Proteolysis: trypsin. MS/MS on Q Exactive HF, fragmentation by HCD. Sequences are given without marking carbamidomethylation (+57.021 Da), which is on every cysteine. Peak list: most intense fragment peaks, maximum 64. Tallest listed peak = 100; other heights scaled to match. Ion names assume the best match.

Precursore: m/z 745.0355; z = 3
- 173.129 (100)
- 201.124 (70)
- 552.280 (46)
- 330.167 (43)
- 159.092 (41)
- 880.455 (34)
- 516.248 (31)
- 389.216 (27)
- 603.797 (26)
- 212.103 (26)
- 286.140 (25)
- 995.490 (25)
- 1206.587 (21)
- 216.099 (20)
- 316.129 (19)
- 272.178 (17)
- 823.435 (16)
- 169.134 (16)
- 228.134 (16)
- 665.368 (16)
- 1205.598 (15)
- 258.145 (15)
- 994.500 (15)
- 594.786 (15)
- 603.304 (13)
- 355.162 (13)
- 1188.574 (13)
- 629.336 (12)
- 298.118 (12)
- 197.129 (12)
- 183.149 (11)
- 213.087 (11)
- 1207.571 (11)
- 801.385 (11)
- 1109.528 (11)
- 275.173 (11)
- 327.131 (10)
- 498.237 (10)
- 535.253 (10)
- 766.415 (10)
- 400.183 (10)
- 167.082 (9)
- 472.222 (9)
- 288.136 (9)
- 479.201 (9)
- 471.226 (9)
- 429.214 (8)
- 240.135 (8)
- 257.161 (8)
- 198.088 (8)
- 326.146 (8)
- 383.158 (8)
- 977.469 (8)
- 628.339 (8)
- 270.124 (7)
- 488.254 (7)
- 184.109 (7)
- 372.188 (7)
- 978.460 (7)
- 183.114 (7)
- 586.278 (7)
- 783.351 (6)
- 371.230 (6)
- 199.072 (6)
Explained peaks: 275.173 y2 +QK, 389.216 y3 +N, 552.280 y4 +Y, 665.368 y5 +I, 766.415 y6 +T, 823.435 y7 +G, 880.455 y8 +G, 994.500 y9 +N, 1205.598 y11 +PN, 603.304 y11(2+), 201.124 b2 +SL, 330.167 b3 +E, 516.248 b4 +W, 629.336 b5 +I, 801.385 b7 +GD, 257.161 y2-18, 258.145 y2-17, 372.188 y3-17, 535.253 y4-17, 977.469 y9-17, 1188.574 y11-17, 594.786 y11-17(2+), 183.114 b2-18, 498.237 b4-18, 173.129 a2, 488.254 a4, 184.109 int NP-28, 198.088 int GGT-18, 212.103 int NP, 216.099 int GGT, 228.134 int IN, 286.140 int IGD, 288.136 int EW-28, 298.118 int EW-18, 316.129 int EW, 326.146 int NPN, 400.183 int GDIN, 429.214 int LEW, 472.222 int WIGD, 159.092 immonium W
Assignment: SLEWIGDINPNNGGTIYNQK, probability 0.99
PTMs: none; Precursor error: +1.6 ppm; Share of listed intensity explained: 74%; Cleavages seen: 14 of 19; Neutral mass: 2232.085 Da